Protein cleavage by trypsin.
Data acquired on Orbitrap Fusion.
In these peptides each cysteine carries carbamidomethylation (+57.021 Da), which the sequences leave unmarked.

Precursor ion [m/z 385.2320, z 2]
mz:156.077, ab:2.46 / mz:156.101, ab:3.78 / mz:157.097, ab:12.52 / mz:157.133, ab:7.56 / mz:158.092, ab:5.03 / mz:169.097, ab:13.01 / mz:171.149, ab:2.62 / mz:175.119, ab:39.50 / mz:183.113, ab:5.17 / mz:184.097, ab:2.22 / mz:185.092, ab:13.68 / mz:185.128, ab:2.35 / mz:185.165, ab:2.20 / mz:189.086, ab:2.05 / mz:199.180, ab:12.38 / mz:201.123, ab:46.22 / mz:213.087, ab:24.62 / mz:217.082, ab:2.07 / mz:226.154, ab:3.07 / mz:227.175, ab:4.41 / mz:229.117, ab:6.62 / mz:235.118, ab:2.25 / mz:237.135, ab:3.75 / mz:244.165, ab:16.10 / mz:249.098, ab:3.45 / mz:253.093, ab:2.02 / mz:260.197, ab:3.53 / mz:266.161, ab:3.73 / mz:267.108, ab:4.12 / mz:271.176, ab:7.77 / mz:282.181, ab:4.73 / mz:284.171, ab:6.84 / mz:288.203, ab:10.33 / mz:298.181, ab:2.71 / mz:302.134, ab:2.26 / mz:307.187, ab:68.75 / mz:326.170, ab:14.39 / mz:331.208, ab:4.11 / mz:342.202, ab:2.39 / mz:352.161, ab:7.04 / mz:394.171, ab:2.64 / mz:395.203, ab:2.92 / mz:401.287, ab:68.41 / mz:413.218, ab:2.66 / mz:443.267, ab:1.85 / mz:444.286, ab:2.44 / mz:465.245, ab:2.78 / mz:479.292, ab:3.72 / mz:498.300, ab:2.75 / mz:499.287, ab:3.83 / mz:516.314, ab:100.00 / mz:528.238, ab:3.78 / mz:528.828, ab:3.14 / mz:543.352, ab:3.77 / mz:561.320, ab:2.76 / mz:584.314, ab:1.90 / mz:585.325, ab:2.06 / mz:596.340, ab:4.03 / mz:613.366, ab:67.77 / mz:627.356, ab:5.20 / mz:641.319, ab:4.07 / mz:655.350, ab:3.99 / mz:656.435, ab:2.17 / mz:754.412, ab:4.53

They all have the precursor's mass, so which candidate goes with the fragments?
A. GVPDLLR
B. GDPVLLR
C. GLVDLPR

Answer: A
Number of matched b and y ions: 7 for A, 3 for B and 2 for C.

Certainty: secure, 99%
Fragment assignments:
157.097  b2
158.092  y1-NH3
175.119  y1
185.092  int PD-CO
199.180  int LL-CO
201.123  int DL-CO
213.087  int PD
226.154  a3
227.175  int LL
229.117  int DL
271.176  y2-NH3
288.203  y2
298.181  y5-H2O^2
307.187  y5^2
326.170  int PDL
342.202  int DLL
401.287  y3
498.300  y4-H2O
499.287  y4-NH3
516.314  y4
596.340  y5-NH3
613.366  y5